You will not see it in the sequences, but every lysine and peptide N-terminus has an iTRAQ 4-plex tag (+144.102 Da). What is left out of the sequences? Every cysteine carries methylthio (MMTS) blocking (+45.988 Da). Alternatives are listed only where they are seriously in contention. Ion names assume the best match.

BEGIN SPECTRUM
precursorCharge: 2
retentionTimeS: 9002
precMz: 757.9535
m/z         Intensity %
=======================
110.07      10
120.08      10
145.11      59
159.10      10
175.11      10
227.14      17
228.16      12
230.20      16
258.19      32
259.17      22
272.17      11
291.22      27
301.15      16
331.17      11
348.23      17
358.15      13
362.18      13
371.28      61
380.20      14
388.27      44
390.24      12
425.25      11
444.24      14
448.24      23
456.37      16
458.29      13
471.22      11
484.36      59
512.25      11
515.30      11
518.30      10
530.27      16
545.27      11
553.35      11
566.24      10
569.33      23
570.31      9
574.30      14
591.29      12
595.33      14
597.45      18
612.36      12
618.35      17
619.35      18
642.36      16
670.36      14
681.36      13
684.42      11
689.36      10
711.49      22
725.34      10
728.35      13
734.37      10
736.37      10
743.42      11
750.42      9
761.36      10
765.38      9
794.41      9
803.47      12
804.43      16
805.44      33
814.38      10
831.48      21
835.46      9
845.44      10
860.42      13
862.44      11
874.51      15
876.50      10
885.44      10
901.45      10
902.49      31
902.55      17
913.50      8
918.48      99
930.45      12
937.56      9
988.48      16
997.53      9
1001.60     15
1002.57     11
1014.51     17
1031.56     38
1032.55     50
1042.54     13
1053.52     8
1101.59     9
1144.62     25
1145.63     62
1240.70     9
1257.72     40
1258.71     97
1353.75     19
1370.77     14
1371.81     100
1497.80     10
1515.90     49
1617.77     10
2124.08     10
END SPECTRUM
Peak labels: 448.24 [y4] | 618.35 [y6 +GI] | 804.43 [y7 +W] | 918.48 [y8 +N] | 1031.56 [y9 +L] | 1257.72 [y11 +LL] | 258.19 [b1 +I] | 371.28 [b2 +L] | 484.36 [b3 +L] | 597.45 [b4 +L] | 711.49 [b5 +N] | 901.45 [y8-17] | 1240.70 [y11-17] | 937.56 [b7-17] | 456.37 [a3] | 358.15 [int. NWG]
Leading candidate: ILLLNWGITATR
Probability correct: 99%
Formula: C68[13C]3H119N18[15N]O17
Theoretical neutral mass: 1513.9102 Da
Explained intensity: 24%
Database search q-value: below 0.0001
Stretches of unproven order: G7-I8, T9-R12

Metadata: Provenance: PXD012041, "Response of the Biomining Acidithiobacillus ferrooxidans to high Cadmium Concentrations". Derived from Acidithiobacillus ferrooxidans ATCC 53993. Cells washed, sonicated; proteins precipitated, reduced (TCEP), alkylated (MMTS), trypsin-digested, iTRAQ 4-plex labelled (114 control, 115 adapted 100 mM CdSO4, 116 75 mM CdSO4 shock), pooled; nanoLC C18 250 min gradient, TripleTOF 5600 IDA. The sample: strain: ATCC 53993; material: cells; itraq mix: control (114), adapted to 100 mM CdSO4 (115), 60 min shock in 75 mM CdSO4 (116). enzyme=trypsin. Analysis was carried out on TripleTOF 5600.